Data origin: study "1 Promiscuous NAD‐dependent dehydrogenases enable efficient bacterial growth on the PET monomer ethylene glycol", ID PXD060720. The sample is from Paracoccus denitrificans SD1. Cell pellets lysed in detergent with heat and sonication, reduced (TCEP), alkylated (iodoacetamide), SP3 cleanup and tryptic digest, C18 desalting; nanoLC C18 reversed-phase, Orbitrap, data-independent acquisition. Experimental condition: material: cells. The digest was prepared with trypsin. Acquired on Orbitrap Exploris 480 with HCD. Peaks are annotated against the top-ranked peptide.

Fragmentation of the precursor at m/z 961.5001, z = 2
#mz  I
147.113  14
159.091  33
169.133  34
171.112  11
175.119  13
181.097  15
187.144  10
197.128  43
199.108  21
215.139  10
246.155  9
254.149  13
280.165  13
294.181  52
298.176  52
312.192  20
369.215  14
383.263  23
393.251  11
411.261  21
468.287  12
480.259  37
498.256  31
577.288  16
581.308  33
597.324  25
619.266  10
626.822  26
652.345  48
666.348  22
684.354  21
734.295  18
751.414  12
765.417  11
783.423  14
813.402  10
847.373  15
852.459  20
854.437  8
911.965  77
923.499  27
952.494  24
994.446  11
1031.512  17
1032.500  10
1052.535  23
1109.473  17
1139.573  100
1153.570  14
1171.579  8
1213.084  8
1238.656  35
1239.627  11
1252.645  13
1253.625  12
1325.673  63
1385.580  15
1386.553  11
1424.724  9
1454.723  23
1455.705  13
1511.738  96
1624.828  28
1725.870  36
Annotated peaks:
147.113  y1
294.181  y2
480.259  y3
581.308  y4
652.345  y5
751.414  y6
852.459  y7
923.499  y8
1052.535  y9
1139.573  y10
1325.673  y12
1454.723  y13
1511.738  y14
1624.828  y15
1725.870  y16
911.965  y17++
197.128  b2
298.176  b3
411.261  b4
468.287  b5
597.324  b6
684.354  b7
783.423  b8
1171.579  b12
854.437  y16-H2O++
280.165  b3-H2O
393.251  b4-H2O
666.348  b7-H2O
765.417  b8-H2O
1153.570  b12-H2O
1252.645  b13-H2O
1424.724  b15-H2O
169.133  a2
383.263  a4
952.494  prec-H2O++
171.112  internal LG
181.097  internal PT-H2O
187.144  internal TL-CO
199.108  internal PT
215.139  internal TL
312.192  internal PTL
369.215  internal PTLG
498.256  internal PTLGE
159.091  immonium W
Best match: VPTLGESVSEATVATWFK
Confidence: 99%
Molecular formula: C88H136N20O28
Matched intensity: 81%
Backbone bonds with an ion: 17 of 17
Protein: Dihydrolipoyllysine-residue succinyltransferase component of 2-oxoglutarate dehydrogenase complex (Pden_0554, A1AZH2)
Taxon: Paracoccus denitrificans
Precursor neutral mass: 1920.986 Da
Residues whose order the peaks leave open: none
Further peaks fit a co-eluting peptide: VPVFVGHSESVNIEFEDFLDEDEAR, charge 3, m/z 960.45; its peaks: y1 175.119, y2 246.155, y5 619.266, y6 734.295, y8 994.446, y9 1109.473, y11 1385.580